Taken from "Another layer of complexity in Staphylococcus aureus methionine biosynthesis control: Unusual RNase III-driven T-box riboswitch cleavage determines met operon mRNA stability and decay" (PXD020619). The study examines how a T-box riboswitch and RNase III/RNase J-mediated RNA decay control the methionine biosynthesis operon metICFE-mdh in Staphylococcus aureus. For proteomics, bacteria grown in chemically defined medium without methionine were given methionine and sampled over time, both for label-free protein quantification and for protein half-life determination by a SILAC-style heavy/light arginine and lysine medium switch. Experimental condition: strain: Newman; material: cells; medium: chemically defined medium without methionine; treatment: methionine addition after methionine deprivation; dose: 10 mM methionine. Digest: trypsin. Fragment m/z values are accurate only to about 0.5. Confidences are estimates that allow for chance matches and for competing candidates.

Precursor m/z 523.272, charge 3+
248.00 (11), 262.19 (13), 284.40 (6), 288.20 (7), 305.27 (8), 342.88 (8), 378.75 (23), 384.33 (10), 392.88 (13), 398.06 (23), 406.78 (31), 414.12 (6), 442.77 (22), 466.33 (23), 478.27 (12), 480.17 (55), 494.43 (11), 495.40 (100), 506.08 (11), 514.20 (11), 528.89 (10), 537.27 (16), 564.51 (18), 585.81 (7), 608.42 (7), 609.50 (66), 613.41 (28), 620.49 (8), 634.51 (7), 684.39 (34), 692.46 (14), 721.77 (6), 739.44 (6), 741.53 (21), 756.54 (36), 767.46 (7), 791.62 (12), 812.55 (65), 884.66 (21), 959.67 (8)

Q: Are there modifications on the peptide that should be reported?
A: Yes, specifically a heavy SILAC label on R14.

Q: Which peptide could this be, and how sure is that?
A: THFNIAGAFNPNVR[Label:13C(6)15N(4)]
Assignment confidence: 0.99

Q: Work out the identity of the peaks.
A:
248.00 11 unassigned
262.19 13 unassigned
284.40 6 y2+
288.20 7 unassigned
305.27 8 y5++
342.88 8 b6++
378.75 23 y6++
384.33 10 unassigned
392.88 13 unassigned
398.06 23 b8-H2O++
406.78 31 b8++
414.12 6 unassigned
442.77 22 y8++
466.33 23 unassigned
478.27 12 unassigned
480.17 55 b9++
494.43 11 unassigned
495.40 100 y4+
506.08 11 unassigned
514.20 11 unassigned
528.89 10 unassigned
537.27 16 b10++
564.51 18 unassigned
585.81 7 b11++
608.42 7 unassigned
609.50 66 y5+
613.41 28 b5+
620.49 8 unassigned
634.51 7 unassigned
684.39 34 b6+
692.46 14 b13++
721.77 6 unassigned
739.44 6 y6-NH3+
741.53 21 b7+
756.54 36 y6+
767.46 7 unassigned
791.62 12 unassigned
812.55 65 b8+
884.66 21 y8+
959.67 8 b9+